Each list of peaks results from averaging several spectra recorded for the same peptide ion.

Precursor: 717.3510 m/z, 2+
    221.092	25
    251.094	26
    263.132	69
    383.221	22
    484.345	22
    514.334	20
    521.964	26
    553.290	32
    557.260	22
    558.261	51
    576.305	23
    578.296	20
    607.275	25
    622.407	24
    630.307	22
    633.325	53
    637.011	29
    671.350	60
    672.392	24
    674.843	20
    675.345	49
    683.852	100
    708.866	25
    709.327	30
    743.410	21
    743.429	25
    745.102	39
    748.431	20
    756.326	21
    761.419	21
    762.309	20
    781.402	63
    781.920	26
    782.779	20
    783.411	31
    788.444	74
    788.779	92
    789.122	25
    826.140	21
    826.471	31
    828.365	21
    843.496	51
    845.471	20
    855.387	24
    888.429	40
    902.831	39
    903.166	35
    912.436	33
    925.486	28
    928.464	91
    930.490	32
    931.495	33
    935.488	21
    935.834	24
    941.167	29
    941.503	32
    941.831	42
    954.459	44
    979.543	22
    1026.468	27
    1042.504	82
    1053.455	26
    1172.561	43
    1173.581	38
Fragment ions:
y8: 928.464
y9: 1042.504
y7: 781.402
y5: 553.290
y10++: 578.296
Rank 1: YDINFDLFSATK [strong, 90%]
Modified residues: none
Molecular formula: C67H96N14O21
Theoretical neutral mass: 1432.6874 Da
Cleavages seen: 5 of 11

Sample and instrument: The sample was taken from Zea mays. Tandem mass spectra were obtained by CID.